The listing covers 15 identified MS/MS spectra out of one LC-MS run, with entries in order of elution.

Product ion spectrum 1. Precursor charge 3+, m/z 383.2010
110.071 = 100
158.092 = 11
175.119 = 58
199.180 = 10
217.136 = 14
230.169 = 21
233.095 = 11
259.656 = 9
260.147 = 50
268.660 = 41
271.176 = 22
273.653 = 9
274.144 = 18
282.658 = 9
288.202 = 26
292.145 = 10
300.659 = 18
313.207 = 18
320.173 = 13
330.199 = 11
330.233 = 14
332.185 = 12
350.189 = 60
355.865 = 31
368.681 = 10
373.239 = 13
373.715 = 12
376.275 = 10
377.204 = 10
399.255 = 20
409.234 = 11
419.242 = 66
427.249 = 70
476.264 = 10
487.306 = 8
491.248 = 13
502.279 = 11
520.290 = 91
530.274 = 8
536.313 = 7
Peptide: [TMT6plex]-M[Oxidation]NHTMIR (confidence 99%)
Modifications: a TMT 6/10/11-plex tag on the N-terminus and oxidation on M1
Molecular formula: C44[13C]4H83N14[15N]O13S2
Taxon: Chaetomium thermophilum
Assigned peaks: 110.071: imm. H, 158.092: y1-NH3, 175.119: y1, 230.169: intact tag, 233.095: internal TM, 271.176: y2-NH3, 288.202: y2, 320.173: y5-H2O^2+, 377.204: b1, 419.242: y3, 427.249: b2-CH4SO, 491.248: b2, 502.279: y4-H2O, 520.290: y4

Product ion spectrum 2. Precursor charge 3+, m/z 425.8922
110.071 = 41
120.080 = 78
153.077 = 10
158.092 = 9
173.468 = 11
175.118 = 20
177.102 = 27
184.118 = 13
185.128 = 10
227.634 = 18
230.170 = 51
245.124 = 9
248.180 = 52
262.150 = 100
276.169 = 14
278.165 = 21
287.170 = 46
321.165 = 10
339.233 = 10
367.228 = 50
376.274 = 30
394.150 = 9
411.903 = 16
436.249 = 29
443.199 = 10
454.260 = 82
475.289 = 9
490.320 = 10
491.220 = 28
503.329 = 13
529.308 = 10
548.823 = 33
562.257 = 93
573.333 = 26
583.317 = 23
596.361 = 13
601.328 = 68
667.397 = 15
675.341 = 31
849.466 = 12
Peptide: [TMT6plex]-HSFIANDSR (confidence 99%)
Modifications: a TMT 6/10/11-plex tag on the N-terminus
Molecular formula: C52[13C]4H87N16[15N]O17
Taxon: Chaetomium thermophilum
Assigned peaks: 110.071: imm. H, 120.080: imm. F, 158.092: y1-NH3, 175.118: y1, 184.118: b1^2+, 185.128: internal IA, 227.634: b2^2+, 230.170: intact tag, 245.124: y2-NH3, 262.150: y2, 339.233: a1, 367.228: b1, 436.249: b2-H2O, 454.260: b2, 491.220: y4, 562.257: y5, 573.333: a3, 583.317: b3-H2O, 601.328: b3, 675.341: y6

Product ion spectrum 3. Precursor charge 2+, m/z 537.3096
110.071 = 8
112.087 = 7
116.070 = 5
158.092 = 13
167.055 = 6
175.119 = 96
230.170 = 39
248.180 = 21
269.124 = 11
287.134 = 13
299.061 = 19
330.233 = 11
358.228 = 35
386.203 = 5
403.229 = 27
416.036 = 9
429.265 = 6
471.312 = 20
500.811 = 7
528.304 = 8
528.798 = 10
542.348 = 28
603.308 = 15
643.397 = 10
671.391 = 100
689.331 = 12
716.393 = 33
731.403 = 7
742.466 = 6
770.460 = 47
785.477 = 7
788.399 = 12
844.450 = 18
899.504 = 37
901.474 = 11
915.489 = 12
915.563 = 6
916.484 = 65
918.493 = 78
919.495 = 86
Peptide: [TMT6plex]-QIAEVER (confidence 99%)
Modifications: a TMT 6/10/11-plex tag on the N-terminus
Molecular formula: C43[13C]4H81N12[15N]O15
Taxon: Chaetomium thermophilum
Assigned peaks: 112.087: imm. R-NH3, 158.092: y1-NH3, 175.119: y1, 230.170: intact tag, 287.134: y2-NH3, 330.233: a1, 358.228: b1, 386.203: y3-NH3, 403.229: y3, 471.312: b2, 528.304: precursor-H2O^2+, 528.798: precursor-NH3^2+, 542.348: b3, 603.308: y5, 643.397: a4, 671.391: b4, 716.393: y6, 742.466: a5, 770.460: b5, 899.504: b6

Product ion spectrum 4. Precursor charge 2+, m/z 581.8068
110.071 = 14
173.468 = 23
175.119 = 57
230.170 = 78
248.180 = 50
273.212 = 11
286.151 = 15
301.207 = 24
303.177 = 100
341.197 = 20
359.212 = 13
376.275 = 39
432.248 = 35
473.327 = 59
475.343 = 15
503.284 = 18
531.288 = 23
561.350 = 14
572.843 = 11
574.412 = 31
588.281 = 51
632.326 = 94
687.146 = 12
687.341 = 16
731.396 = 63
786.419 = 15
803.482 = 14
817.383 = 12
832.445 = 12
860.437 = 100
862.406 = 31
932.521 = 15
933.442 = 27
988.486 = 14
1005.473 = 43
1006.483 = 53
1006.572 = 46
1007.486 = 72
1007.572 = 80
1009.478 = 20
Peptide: [TMT6plex]-AMAEVEQR (confidence 99%)
Modifications: a TMT 6/10/11-plex tag on the N-terminus
Molecular formula: C45[13C]4H84N13[15N]O16S
Taxon: Chaetomium thermophilum
Assigned peaks: 175.119: y1, 230.170: intact tag, 273.212: a1, 286.151: y2-NH3, 301.207: b1, 303.177: y2, 432.248: b2, 503.284: b3, 531.288: y4, 632.326: b4, 731.396: b5, 832.445: a6, 860.437: b6, 862.406: y7, 988.486: b7

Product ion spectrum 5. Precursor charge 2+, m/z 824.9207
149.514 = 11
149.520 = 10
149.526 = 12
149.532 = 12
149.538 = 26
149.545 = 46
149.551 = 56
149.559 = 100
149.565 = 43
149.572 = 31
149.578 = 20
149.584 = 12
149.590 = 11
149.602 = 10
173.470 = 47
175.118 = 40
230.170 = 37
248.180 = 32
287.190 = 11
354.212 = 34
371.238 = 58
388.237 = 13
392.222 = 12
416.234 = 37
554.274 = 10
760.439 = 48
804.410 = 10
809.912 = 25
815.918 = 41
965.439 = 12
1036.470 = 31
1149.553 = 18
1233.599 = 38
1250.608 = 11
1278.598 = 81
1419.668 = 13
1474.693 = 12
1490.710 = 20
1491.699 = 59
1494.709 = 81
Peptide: [TMT6plex]-GEGSGSSSSALEPVR (confidence 99%)
Modifications: a TMT 6/10/11-plex tag on the N-terminus
Molecular formula: C64[13C]4H114N19[15N]O27
Taxon: Chaetomium thermophilum
Assigned peaks: 175.118: y1, 230.170: intact tag, 287.190: b1, 354.212: y3-NH3, 371.238: y3, 388.237: a2, 416.234: b2, 815.918: precursor-H2O^2+, 965.439: b9, 1036.470: b10, 1149.553: b11, 1233.599: y13, 1250.608: a12, 1278.598: b12

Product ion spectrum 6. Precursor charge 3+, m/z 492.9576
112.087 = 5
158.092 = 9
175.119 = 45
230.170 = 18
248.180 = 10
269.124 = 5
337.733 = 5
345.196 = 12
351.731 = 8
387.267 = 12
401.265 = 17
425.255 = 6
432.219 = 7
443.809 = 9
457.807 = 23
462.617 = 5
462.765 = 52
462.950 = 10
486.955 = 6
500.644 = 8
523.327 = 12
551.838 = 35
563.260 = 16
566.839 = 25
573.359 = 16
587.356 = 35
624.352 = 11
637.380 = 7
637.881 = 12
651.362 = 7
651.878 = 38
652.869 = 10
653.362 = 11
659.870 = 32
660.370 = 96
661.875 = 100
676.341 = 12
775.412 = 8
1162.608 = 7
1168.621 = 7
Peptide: [TMT6plex]-DK[TMT6plex]VIMGAER (confidence 99%)
Modifications: a TMT 6/10/11-plex tag on the N-terminus and a TMT 6/10/11-plex tag on K2
Molecular formula: C58[13C]8H115N15[15N]2O18S
Taxon: Chaetomium thermophilum
Assigned peaks: 112.087: imm. R-NH3, 158.092: y1-NH3, 175.119: y1, 230.170: intact tag, 345.196: b1, 351.731: b2^2+, 401.265: b3^2+, 432.219: y4, 457.807: b4^2+, 486.955: precursor-H2O^3+, 523.327: b5^2+, 551.838: b6^2+, 563.260: y5, 566.839: y8^2+, 587.356: b7^2+, 651.878: b8^2+, 676.341: y6, 775.412: y7

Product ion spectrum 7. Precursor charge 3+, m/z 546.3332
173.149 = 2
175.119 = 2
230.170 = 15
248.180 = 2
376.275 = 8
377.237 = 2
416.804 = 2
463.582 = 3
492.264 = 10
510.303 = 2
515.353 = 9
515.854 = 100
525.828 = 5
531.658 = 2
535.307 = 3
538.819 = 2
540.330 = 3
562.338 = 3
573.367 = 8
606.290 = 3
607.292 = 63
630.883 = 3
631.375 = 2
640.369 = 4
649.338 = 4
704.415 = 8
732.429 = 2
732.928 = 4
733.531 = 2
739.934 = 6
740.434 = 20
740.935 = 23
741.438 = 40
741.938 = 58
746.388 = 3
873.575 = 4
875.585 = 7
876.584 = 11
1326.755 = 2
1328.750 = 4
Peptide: [TMT6plex]-FDDPTVK[TMT6plex]K[TMT6plex] (confidence 99%)
Modifications: a TMT 6/10/11-plex tag on the N-terminus, a TMT 6/10/11-plex tag on K7 and a TMT 6/10/11-plex tag on K8
Molecular formula: C67[13C]12H128N13[15N]3O20
Taxon: Chaetomium thermophilum
Assigned peaks: 230.170: intact tag, 376.275: y1, 377.237: b1, 416.804: y3^2+, 492.264: b2, 515.854: y5^2+, 540.330: precursor-H2O^3+, 573.367: y6^2+, 607.292: b3, 630.883: y7^2+, 733.531: y2

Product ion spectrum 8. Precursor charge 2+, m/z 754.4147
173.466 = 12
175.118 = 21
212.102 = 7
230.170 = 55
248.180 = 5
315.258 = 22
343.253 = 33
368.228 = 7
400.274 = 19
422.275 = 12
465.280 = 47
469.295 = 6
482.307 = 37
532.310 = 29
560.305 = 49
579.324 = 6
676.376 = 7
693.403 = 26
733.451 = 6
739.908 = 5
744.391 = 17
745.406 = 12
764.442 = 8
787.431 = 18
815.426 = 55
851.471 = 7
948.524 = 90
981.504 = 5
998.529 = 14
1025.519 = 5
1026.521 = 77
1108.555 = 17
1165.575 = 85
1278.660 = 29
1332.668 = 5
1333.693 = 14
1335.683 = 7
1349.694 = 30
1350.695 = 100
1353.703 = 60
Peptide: [TMT6plex]-LGC[Carbamidomethyl]PSAPNPPIR (confidence 99%)
Modifications: a TMT 6/10/11-plex tag on the N-terminus and carbamidomethylation on C3
Molecular formula: C63[13C]4H111N18[15N]O18S
Taxon: Chaetomium thermophilum
Assigned peaks: 175.118: y1, 212.102: internal PN, 230.170: intact tag, 315.258: a1, 343.253: b1, 368.228: y3-NH3, 400.274: b2, 465.280: y4-NH3, 482.307: y4, 532.310: a3, 560.305: b3, 579.324: y5-NH3, 676.376: y6-NH3, 693.403: y6, 744.391: b5, 745.406: precursor-H2O^2+, 764.442: y7, 787.431: a6, 815.426: b6, 851.471: y8, 948.524: y9, 998.529: a8, 1026.521: b8, 1108.555: y10, 1165.575: y11

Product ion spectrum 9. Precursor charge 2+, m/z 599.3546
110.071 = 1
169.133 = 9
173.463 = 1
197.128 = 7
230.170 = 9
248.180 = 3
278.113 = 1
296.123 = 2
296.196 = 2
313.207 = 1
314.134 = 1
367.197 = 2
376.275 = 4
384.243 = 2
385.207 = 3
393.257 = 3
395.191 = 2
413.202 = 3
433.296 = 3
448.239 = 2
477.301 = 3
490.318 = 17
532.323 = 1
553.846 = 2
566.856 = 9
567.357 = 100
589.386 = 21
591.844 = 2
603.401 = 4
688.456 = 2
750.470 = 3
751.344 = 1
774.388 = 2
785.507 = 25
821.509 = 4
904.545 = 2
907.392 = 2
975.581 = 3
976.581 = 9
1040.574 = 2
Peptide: [TMT6plex]-M[Oxidation]AFGGLK[TMT6plex] (confidence 90%)
Modifications: a TMT 6/10/11-plex tag on the N-terminus, oxidation on M1 and a TMT 6/10/11-plex tag on K7
Molecular formula: C49[13C]8H94N10[15N]2O13S
Taxon: Chaetomium thermophilum
Assigned peaks: 230.170: intact tag, 376.275: y1, 384.243: b2-CH4SO, 448.239: b2, 567.357: precursor-CH4SO^2+, 603.401: y4, 750.470: y5, 821.509: y6

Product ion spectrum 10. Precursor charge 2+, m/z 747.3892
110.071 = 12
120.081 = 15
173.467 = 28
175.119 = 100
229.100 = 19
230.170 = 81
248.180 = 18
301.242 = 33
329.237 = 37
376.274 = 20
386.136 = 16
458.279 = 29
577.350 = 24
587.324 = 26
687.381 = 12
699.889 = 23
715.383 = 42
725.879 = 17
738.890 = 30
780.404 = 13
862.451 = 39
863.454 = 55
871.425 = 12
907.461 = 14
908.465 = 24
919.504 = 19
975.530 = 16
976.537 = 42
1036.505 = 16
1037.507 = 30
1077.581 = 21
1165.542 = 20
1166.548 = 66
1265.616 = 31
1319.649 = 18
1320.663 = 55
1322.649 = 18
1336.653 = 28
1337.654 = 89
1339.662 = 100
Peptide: [TMT6plex]-VEEQFLTQDR (confidence 99%)
Modifications: a TMT 6/10/11-plex tag on the N-terminus
Molecular formula: C62[13C]4H105N16[15N]O22
Taxon: Chaetomium thermophilum
Assigned peaks: 120.081: imm. F, 175.119: y1, 230.170: intact tag, 301.242: a1, 329.237: b1, 458.279: b2, 587.324: b3, 687.381: a4, 715.383: b4, 738.890: precursor-NH3^2+, 862.451: b5, 907.461: y7, 975.530: b6, 1036.505: y8, 1165.542: y9, 1319.649: b9

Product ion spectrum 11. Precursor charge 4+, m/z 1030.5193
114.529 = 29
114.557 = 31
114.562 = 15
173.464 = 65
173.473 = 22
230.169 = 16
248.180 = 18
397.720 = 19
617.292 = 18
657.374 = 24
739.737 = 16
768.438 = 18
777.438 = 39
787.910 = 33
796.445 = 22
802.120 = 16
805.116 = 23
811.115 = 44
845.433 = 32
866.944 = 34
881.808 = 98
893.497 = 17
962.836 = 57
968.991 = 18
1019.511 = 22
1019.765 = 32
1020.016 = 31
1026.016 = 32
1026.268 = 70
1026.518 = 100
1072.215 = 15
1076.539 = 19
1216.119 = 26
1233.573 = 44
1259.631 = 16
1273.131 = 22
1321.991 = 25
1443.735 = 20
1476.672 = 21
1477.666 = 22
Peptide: [TMT6plex]-DAGLAHVPSRPEDDK[TMT6plex]LGITPDGGEPTEEEMQTLR (confidence 90%)
Modifications: a TMT 6/10/11-plex tag on the N-terminus and a TMT 6/10/11-plex tag on K15
Molecular formula: C169[13C]8H286N46[15N]2O62S
Taxon: Chaetomium thermophilum
Assigned peaks: 230.169: intact tag, 397.720: b6^2+, 617.292: y10^2+, 657.374: b5, 739.737: b17^3+, 777.438: b18^3+, 787.910: b13^2+, 811.115: b19^3+, 845.433: b14^2+, 881.808: b21^3+, 893.497: b7, 962.836: b24^3+, 1026.016: precursor-H2O^4+, 1026.268: precursor-NH3^4+, 1026.518: precursor-NH3^4+ isotope, 1233.573: y10, 1273.131: y21^2+, 1443.735: b24^2+, 1476.672: y13, 1477.666: y13 isotope

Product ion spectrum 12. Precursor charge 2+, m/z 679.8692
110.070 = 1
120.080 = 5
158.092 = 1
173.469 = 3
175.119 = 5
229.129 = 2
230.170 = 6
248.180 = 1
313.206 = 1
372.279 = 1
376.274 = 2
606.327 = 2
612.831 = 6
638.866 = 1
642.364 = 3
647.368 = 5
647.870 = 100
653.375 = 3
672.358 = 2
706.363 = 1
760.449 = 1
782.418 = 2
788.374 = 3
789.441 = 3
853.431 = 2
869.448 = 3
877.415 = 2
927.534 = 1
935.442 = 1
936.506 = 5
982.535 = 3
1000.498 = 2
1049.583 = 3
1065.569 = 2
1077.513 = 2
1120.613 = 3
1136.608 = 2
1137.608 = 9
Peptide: [TMT6plex]-M[Oxidation]LSEFFLAR (confidence 90%)
Modifications: a TMT 6/10/11-plex tag on the N-terminus and oxidation on M1
Molecular formula: C60[13C]4H100N13[15N]O16S
Taxon: Chaetomium thermophilum
Assigned peaks: 120.080: imm. F, 158.092: y1-NH3, 175.119: y1, 229.129: y2-NH3, 230.170: intact tag, 642.364: b4-CH4SO, 647.870: precursor-CH4SO^2+, 653.375: y5, 706.363: b4, 782.418: y6, 853.431: b5, 869.448: y7, 936.506: b6-CH4SO, 982.535: y8, 1000.498: b6, 1049.583: b7-CH4SO

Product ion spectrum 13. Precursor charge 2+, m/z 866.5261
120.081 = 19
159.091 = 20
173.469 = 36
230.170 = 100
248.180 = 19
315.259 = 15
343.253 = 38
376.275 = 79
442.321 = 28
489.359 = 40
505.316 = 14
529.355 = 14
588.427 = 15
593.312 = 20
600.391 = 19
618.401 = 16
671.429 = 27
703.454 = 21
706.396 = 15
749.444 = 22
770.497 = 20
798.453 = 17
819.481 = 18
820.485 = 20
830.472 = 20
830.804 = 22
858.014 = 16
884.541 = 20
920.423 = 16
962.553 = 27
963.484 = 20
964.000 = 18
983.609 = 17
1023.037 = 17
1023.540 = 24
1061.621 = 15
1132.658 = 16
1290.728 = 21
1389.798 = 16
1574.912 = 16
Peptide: [TMT6plex]-LVSAAVNVMLEK[TMT6plex] (confidence 99%)
Modifications: a TMT 6/10/11-plex tag on the N-terminus and a TMT 6/10/11-plex tag on K12
Molecular formula: C72[13C]8H140N16[15N]2O21S
Taxon: Chaetomium thermophilum
Assigned peaks: 230.170: intact tag, 315.259: a1, 343.253: b1, 376.275: y1, 442.321: b2, 505.316: y2, 529.355: b3, 600.391: b4, 618.401: y3, 671.429: b5, 749.444: y4, 770.497: b6, 858.014: precursor-NH3^2+, 884.541: b7, 962.553: y6, 983.609: b8, 1061.621: y7, 1132.658: y8, 1290.728: y10, 1389.798: y11
Probably co-isolated: [TMT6plex]-FSELLLASYTK[TMT6plex] (2+), giving 593.312: b3, 706.396: b4, 798.453: y5, 819.481: b5

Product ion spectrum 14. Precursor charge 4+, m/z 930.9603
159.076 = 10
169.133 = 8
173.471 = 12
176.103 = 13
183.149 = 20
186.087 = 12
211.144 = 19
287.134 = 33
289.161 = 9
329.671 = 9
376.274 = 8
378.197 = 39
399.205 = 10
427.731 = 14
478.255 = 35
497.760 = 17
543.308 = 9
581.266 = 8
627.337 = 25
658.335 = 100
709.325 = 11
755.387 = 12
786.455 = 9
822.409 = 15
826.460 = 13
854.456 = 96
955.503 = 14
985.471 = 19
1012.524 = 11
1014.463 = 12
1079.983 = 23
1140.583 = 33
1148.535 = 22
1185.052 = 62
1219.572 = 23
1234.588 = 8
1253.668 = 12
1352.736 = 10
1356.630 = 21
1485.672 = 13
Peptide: [TMT6plex]-ANQDPVTGQLVPLMGIDAWEHAYYLQYENR (confidence 99%)
Modifications: a TMT 6/10/11-plex tag on the N-terminus
Molecular formula: C165[13C]4H251N42[15N]O50S
Taxon: Chaetomium thermophilum
Assigned peaks: 159.076: internal TG, 183.149: internal PL-CO, 186.087: internal GQ, 211.144: internal PL, 287.134: internal TGQ, 289.161: y2, 399.205: internal PLMG, 543.308: b3, 581.266: y4, 658.335: b4, 709.325: y5, 755.387: b5, 822.409: y6, 826.460: a6, 854.456: b6, 955.503: b7, 985.471: y7, 1012.524: b8, 1014.463: y16^2+, 1079.983: y17^2+, 1140.583: b9, 1148.535: y8, 1185.052: y19^2+, 1219.572: y9, 1234.588: y20^2+, 1253.668: b10, 1352.736: b11, 1356.630: y10, 1485.672: y11

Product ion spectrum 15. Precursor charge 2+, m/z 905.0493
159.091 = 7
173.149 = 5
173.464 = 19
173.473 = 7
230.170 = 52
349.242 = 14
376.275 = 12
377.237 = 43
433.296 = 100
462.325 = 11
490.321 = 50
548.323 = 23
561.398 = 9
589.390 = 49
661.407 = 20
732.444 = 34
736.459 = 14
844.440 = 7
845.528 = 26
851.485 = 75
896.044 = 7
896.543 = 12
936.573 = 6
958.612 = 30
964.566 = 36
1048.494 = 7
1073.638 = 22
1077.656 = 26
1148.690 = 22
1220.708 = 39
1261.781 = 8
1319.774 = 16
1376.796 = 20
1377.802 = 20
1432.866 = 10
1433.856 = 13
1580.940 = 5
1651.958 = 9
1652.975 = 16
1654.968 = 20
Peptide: [TMT6plex]-FLVFDLLALDGK[TMT6plex] (confidence 99%)
Modifications: a TMT 6/10/11-plex tag on the N-terminus and a TMT 6/10/11-plex tag on K12
Molecular formula: C82[13C]8H143N15[15N]2O21
Taxon: Chaetomium thermophilum
Assigned peaks: 230.170: intact tag, 349.242: a1, 376.275: y1, 377.237: b1, 433.296: y2, 462.325: a2, 490.321: b2, 548.323: y3, 561.398: a3, 589.390: b3, 661.407: y4, 732.444: y5, 736.459: b4, 845.528: y6, 851.485: b5, 896.044: precursor-H2O^2+, 896.543: precursor-NH3^2+, 936.573: a6, 958.612: y7, 964.566: b6, 1073.638: y8, 1077.656: b7, 1148.690: b8, 1220.708: y9, 1261.781: b9, 1319.774: y10, 1376.796: b10, 1377.802: b10 isotope, 1432.866: y11

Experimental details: Biological source: Thermochaetoides thermophila. Experimental condition: strain: CGMCC 3.17990; material: mycelium; medium: CCM medium; time: 3 days growth; temperature: 30, 50 and 55 °C mixed in one TMT set; fraction: 4. The digest was prepared with trypsin. MS2 spectra: HCD, acquired on Q Exactive Plus.